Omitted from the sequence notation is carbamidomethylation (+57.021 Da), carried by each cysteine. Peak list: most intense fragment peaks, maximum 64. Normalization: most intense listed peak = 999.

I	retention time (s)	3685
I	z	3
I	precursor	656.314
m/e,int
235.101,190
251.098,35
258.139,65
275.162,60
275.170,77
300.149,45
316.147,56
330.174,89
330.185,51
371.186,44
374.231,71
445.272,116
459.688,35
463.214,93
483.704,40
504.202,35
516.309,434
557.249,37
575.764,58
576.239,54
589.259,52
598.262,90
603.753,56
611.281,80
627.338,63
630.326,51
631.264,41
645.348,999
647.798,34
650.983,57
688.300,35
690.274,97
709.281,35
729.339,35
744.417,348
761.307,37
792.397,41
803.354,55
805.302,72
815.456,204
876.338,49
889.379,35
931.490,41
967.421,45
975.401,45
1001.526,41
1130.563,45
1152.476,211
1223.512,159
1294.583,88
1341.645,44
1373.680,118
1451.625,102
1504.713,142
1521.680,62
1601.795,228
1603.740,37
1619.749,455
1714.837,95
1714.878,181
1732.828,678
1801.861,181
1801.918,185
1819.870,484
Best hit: FSLDMDKEADAVEAAVQK (confidence 99%)
Modified residues: none
Elemental formula: C84H135N21O31S
Calculated monoisotopic mass: 1965.9354 Da
Cleavages seen: 15 of 17
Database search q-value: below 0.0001
Neutral mass: 1965.920 Da
Assignments: y6 at 645.348, y16 at 1732.828, y17 at 1819.870, y15 at 1619.749, y5 at 516.309, y7 at 744.417, b10 at 1152.476, y8 at 815.456, b2 at 235.101, y17-18 at 1801.861, b11 at 1223.512, y14 at 1504.713, y13 at 1373.680, y4 at 445.272, b13 at 1451.625, y16-18 at 1714.837, b4 at 463.214, y2 at 275.170, y3 at 374.231, y2-17 at 258.139, y6-18 at 627.338, internal-SLD at 316.147, b11-17^2+ at 603.753, b5-18 at 576.239, b3-18 at 330.185, y11 at 1130.563, y10 at 1001.526, b8^2+ at 483.704, b6 at 709.281

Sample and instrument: Enzymatic digestion was performed using trypsin.